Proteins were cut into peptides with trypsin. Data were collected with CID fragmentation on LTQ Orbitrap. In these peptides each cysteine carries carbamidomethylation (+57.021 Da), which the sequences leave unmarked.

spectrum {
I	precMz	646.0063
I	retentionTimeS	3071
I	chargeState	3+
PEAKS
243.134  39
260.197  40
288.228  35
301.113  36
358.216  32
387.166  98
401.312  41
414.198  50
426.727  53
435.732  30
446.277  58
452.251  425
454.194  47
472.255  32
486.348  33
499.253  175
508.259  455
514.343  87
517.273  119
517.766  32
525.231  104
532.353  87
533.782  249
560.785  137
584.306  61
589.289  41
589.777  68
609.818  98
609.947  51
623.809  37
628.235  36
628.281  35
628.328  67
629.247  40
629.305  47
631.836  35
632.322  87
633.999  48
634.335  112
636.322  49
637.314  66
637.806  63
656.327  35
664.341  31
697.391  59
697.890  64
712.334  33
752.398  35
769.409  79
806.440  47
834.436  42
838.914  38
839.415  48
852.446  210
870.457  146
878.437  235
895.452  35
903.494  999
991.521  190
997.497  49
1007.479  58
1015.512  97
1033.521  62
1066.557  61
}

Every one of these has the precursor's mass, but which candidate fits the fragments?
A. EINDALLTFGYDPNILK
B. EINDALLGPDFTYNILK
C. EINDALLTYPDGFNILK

Choice C (EINDALLTYPDGFNILK). The b and y ion matches total 9 for A, 6 for B and 13 for C.

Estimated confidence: very strong
Annotation:
m/z 243.13: b2
m/z 260.20: y2
m/z 301.11: internal NDA
m/z 414.20: internal INDA
m/z 452.25: y8 2+
m/z 454.19: b4-H2O
m/z 525.23: b5-H2O
m/z 533.78: y9 2+
m/z 584.31: y10 2+
m/z 628.33: a6
m/z 656.33: b6
m/z 697.39: y12 2+
m/z 697.89: y12 2+ isotope
m/z 769.41: b7
m/z 806.44: y7
m/z 852.45: b8-H2O
m/z 870.46: b8
m/z 903.49: y8
m/z 1015.51: b9-H2O
m/z 1033.52: b9
m/z 1066.56: y9